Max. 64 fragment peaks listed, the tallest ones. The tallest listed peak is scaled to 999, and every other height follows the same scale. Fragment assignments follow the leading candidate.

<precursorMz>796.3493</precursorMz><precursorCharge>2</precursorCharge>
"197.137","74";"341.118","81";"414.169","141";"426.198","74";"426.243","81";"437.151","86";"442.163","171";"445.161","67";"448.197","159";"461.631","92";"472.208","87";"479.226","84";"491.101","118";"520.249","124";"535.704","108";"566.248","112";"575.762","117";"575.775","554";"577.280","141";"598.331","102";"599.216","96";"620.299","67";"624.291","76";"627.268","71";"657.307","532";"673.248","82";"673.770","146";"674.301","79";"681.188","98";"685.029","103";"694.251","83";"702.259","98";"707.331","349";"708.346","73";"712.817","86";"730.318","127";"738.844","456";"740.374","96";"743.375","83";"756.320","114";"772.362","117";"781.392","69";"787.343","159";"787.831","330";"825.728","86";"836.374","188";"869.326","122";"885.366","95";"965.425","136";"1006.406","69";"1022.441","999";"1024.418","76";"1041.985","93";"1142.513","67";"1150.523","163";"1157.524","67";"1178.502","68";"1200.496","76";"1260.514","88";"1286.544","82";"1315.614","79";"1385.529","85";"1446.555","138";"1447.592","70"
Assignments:
620.299  y6
707.331  y7
836.374  y8
965.425  y9
1022.441  y10
1150.523  y11
575.775  y11++
657.307  y12++
738.844  y13++
442.163  b3
627.268  b5
756.320  b6
885.366  b7
1260.514  b11
730.318  y13-NH3++
414.169  a3
787.343  p-H2O++
787.831  p-NH3++
Likeliest peptide: DYYKGEESNSSANK
Estimated confidence: secure
Next best: none in contention
Modifications: none
Molecular formula: C66H98N18O28
Share of listed intensity explained: 53%
Backbone bonds with an ion: 9 of 13
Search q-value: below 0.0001
Specificity: one end was not made by the enzyme

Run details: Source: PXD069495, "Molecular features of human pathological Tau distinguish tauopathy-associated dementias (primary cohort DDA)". This sample is of Homo sapiens origin. Conditions of this sample: material: cerebral cortex; clinical group: Alzheimer disease; extract: sarkosyl-insoluble fraction. Proteins were digested with trypsin. Run on timsTOF Pro.